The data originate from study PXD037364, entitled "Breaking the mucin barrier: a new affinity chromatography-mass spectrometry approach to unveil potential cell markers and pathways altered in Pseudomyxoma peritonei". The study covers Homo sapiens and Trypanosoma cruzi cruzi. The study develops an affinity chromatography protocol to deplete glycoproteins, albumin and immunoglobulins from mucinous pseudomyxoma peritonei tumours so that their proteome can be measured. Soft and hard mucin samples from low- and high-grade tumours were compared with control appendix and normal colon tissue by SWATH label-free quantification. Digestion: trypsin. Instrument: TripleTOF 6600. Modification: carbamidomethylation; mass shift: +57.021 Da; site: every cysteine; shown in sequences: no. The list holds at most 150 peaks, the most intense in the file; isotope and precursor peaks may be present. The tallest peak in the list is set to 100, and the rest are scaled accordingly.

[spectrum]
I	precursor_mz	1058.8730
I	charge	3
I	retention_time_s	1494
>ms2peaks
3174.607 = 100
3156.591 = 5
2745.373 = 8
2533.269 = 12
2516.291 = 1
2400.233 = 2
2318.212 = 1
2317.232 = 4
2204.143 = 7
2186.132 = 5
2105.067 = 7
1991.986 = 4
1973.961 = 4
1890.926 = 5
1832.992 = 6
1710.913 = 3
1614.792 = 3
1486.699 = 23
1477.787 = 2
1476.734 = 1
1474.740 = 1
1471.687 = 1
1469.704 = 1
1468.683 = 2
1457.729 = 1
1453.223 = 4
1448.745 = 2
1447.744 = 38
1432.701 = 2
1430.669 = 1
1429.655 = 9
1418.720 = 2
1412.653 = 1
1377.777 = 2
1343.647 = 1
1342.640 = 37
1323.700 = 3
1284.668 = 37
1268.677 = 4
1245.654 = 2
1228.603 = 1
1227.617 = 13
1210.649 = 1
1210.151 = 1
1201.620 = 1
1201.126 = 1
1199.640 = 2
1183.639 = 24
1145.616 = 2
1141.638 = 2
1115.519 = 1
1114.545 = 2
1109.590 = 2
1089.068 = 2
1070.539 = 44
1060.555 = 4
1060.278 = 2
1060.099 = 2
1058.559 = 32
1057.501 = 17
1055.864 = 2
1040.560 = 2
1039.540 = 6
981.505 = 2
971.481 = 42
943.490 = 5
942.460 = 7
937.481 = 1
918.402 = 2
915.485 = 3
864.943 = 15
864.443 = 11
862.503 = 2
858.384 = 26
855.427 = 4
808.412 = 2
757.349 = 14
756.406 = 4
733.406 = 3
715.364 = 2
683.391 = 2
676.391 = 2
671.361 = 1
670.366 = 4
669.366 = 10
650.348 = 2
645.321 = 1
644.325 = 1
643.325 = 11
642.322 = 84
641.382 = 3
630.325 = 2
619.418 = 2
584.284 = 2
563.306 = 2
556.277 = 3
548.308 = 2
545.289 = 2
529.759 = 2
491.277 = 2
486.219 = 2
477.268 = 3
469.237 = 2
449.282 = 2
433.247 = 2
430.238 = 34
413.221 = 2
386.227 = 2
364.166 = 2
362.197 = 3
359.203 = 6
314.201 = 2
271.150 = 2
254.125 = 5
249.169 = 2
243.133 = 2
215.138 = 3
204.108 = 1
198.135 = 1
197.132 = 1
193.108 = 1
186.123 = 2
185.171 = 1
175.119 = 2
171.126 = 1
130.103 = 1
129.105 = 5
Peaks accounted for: 175.12 y1 +R, 359.20 y3 +PS, 430.24 y4 +A, 642.32 y6 +PD, 757.35 y7 +D, 858.38 y8 +T, 971.48 y9 +L, 1070.54 y10 +V, 1183.64 y11 +L, 1284.67 y12 +T, 1447.74 y13 +Y, 1832.99 y17, 271.15 b2 +NR, 556.28 b5 +PTS, 669.37 b6 +I, 756.41 b7 +S, 942.46 b8 +W, 1114.55 b10 +DG, 1227.62 b11 +L, 1342.64 b12 +D, 1429.66 b13 +S, 1486.70 b14 +G, 1614.79 b15 +K, 864.44 b16 2+ +L, 1890.93 b17 +Y, 1991.99 b18 +T, 2105.07 b19 +L, 2204.14 b20 +V, 2317.23 b21 +L, 2533.27 b23 +TD, 2745.37 b25 +PD, 413.22 y4-NH3, 715.36 y13-H2O 2+, 254.13 b2-NH3, 1412.65 b13-NH3, 1468.68 b14-H2O, 855.43 b16-H2O 2+, 1973.96 b18-H2O, 2186.13 b20-H2O, 2400.23 b22-H2O, 1201.13 b22-NH3 2+, 2516.29 b23-NH3, 3174.61 p, 186.12 internal GK, 215.14 internal TL, 477.27 internal YTLV, 643.33 y6 isotope, 644.33 y6 2nd isotope, 670.37 b6 isotope, 864.94 b16 2+ isotope, 1201.62 b22-NH3 2+ isotope, 1343.65 b12 isotope, 1430.67 b13 isotope, 1448.75 y13 isotope
Match: NRPTSISWDGLDSGKLYTLVLTDPDAPSR (prob. 99%)
Formula: C139H220N38O47 | Monoisotopic mass: 3173.5993 Da | Precursor error: -0.7 ppm | Backbone bonds with an ion: 22 of 28 | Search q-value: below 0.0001 | Organism: Homo sapiens | Stretches of unproven order: N1-R2, P3-S5, D9-G10, P24-D25, P27-S28